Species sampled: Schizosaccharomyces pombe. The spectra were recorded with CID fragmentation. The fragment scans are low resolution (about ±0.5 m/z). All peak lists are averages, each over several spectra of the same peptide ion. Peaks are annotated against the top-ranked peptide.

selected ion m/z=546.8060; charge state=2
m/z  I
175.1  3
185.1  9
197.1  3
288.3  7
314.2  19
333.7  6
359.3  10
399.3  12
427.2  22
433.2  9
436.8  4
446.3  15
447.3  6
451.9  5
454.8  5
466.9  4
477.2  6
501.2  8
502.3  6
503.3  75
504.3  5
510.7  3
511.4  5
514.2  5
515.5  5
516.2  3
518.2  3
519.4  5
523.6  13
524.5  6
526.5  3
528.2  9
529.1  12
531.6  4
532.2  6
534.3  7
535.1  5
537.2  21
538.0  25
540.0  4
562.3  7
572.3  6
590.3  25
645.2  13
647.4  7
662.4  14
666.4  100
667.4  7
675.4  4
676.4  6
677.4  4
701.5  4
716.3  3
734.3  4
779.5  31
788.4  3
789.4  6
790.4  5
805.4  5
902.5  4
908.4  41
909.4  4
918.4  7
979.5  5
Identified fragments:
m/z 666.4: y6
m/z 503.3: y5
m/z 908.4: y8
m/z 779.5: y7
m/z 538.0: prec-H2O++
m/z 590.3: b5
m/z 427.2: b4
m/z 314.2: b3
m/z 446.3: y4
m/z 399.3: a4
m/z 359.3: y3
m/z 185.1: b2
m/z 667.4: y6 M+1
m/z 647.4: b6
m/z 562.3: a5
m/z 288.3: y2
m/z 572.3: b5-H2O
m/z 333.7: y6++
m/z 805.4: b8
m/z 979.5: y9
m/z 454.8: y8++
m/z 504.3: y5 M+1
m/z 734.3: b7
m/z 909.4: y8 M+1
m/z 716.3: b7-H2O
m/z 175.1: y1
Likeliest peptide: IAEIYGSALR
ID confidence: 99%
PTMs: none
Monoisotopic mass: 1091.5975 Da
Matched intensity: 66%
Bonds covered: 9 of 9
Order taken from the database: none